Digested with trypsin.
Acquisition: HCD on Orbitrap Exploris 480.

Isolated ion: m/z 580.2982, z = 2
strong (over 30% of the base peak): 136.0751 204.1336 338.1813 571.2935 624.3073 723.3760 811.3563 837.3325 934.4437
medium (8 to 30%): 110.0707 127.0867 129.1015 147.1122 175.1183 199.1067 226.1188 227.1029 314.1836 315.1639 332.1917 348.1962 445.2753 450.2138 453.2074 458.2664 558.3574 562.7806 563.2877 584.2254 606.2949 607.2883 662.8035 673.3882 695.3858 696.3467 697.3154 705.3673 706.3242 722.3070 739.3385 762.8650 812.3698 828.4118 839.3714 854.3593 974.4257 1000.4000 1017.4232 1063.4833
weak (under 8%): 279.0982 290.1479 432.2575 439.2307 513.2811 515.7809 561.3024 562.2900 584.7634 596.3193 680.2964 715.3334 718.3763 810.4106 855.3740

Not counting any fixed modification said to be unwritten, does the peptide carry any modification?
No, there is none to report.

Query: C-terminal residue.
K (lysine).

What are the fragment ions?
147.1122 is y1 +K; 204.1336 is y2 +G; 332.1917 is y3 +Q; 445.2753 is y4 +I; 558.3574 is y5 +L; 673.3882 is y6 +D; 458.2664 is y8 2+ +NK; 515.7809 is y9 2+ +D; 715.3334 is b6; 828.4118 is b7 +I; 129.1015 is y1-H2O; 314.1836 is y3-H2O; 315.1639 is y3-NH3; 584.2254 is b5-H2O; 697.3154 is b6-H2O; 810.4106 is b7-H2O; 571.2935 is p-H2O 2+

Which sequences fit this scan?
EDNKDLIQGK (confidence 99%)